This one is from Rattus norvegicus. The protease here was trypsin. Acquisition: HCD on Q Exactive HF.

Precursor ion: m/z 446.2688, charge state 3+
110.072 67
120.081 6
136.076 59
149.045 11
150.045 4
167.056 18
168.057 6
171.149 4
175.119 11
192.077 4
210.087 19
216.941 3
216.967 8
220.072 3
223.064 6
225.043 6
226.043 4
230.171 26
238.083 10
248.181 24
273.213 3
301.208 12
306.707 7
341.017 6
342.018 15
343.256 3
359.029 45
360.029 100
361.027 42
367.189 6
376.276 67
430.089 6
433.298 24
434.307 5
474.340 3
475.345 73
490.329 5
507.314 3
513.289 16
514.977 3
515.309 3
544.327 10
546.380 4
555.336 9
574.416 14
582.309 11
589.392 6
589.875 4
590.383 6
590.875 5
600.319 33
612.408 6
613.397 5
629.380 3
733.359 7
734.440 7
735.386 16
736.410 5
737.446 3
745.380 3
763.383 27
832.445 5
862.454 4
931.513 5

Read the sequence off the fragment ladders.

Neutral precursor mass: 1335.785 Da, from m/z 446.2688 at charge 3+.

y series, read from the C-terminus, starting from water plus a proton (19.018):
y1 376.276: +357.258 = K(+229.16)
y2 475.345: +99.069 = V
y3 574.416: +99.071 = V
MH+ exceeds the last y ion by 762.38, corresponding to an open gap

b ladder as read from the N-terminus, with a proton (1.007) as the base:
b1 301.208: +300.201 = A with the terminal +229.16
b3 513.289: +212.081 = tentatively D + P, order unknown
b4 600.319: +87.030 = S
b5 763.383: +163.064 = Y
b6 862.454: +99.071 = V
The gap from the last b ion to the whole peptide (MH+, less water) is 456.33, which corresponds to tentatively K(+229.16) + V, order unknown

These steps get as far as [TMT6plex]-A[212.081]SYVVK[TMT6plex], leaving the gaps open.

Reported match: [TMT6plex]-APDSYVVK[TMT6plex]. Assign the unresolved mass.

212.081: PD, 212.080 by calculation
Its calculated mass is 1335.780 Da, and the precursor gives 1335.785.

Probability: 99%
Peaks accounted for:
136.076	Y immonium
230.171	cleaved tag
273.213	a1
301.208	b1
376.276	y1
475.345	y2
513.289	b3
574.416	y3
582.309	b4-H2O
600.319	b4
735.386	a5
745.380	b5-H2O
763.383	b5
862.454	b6